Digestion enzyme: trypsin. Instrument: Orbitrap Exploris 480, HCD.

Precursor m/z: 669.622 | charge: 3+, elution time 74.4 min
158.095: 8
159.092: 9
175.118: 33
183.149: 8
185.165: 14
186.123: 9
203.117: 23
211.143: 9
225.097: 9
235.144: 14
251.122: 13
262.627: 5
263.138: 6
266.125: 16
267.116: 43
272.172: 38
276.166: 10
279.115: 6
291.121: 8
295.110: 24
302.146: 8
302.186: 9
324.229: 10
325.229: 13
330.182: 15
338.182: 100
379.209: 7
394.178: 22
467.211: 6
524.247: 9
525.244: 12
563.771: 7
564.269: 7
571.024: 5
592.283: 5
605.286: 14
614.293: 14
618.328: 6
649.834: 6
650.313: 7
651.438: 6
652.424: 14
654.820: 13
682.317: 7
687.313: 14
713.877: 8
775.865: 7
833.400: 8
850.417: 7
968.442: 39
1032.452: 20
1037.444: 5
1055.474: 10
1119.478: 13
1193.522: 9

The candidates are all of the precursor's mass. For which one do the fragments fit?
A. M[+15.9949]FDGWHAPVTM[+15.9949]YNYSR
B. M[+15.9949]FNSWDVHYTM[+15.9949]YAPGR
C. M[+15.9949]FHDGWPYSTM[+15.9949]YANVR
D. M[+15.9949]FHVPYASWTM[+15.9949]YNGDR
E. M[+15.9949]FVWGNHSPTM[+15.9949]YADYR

Answer: E (M[+15.9949]FVWGNHSPTM[+15.9949]YADYR). b and y ions with a match: 3 for A, 2 for B, 2 for C, 3 for D and 9 for E.

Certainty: 99%
Marked peaks:
y1 +R: 175.118
y2 +Y: 338.182
y4 +AD: 524.247
y4(2+): 262.627
y5 +Y: 687.313
y8 +PTM[+15.9949]: 1032.452
y9 +S: 1119.478
b2 +M[+15.9949]F: 295.110
b3 +V: 394.178
y1-NH3: 158.095
y8-CH4SO: 968.442
y9-CH4SO: 1055.474
b3-CH4SO: 330.182
a2: 267.116
imm(W): 159.092